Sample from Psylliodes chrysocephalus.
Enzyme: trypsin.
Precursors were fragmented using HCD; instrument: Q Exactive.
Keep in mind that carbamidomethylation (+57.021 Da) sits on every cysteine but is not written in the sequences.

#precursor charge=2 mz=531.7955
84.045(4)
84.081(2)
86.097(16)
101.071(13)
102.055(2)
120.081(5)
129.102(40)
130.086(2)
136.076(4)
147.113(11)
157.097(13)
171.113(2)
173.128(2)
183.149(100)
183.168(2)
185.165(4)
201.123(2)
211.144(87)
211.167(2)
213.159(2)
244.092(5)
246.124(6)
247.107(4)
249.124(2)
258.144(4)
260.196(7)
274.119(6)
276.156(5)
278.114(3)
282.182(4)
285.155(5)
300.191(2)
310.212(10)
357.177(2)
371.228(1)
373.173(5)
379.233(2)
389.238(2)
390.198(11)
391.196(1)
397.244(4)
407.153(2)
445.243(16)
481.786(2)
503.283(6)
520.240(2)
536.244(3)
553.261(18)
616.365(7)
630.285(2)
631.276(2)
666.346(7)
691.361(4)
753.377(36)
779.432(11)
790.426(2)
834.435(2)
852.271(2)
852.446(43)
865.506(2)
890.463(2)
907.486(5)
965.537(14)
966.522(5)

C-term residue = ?
Lysine (K)

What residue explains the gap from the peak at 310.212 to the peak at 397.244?
They sit 87.032 apart, and that matches serine (S) (residue mass 87.032).

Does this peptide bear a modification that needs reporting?
No modification to report.

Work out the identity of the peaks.
84.045: imm E-H2O, 84.081: imm K-NH3, 86.097: imm L/I, 102.055: imm E, 129.102: y(1)-H2O, 130.086: y(1)-NH3, 136.076: imm Y, 147.113: y(1), 173.128: internal SI-CO, 183.149: a(2), 185.165: internal LV-CO, 201.123: internal SI, 211.144: b(2), 213.159: internal LV, 244.092: internal NE, 258.144: y(2)-H2O, 276.156: y(2), 278.114: internal YN, 282.182: internal LVS-H2O, 300.191: internal LVS, 310.212: b(3), 373.173: y(3)-NH3, 379.233: b(4)-H2O, 390.198: y(3), 391.196: internal IYN, 397.244: b(4), 407.153: internal YNE, 520.240: internal IYNE, 553.261: y(4), 666.346: y(5), 753.377: y(6), 834.435: y(7)-H2O, 852.446: y(7), 965.537: y(8)

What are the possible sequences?
PLVSIYNEK
Posterior probability: 99%
Competing matches: none found

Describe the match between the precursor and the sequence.
Taking 531.7951 as the calculated m/z, the error equals +0.7 ppm.

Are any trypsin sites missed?
None were missed.

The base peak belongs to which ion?
Peak m/z 183.149 -> a(2): the first 2 residues (PL), charge 1+, minus CO.

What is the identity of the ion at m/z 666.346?
The signal at m/z 666.346 corresponds to y(5), namely the last 5 residues (IYNEK), charge 1+.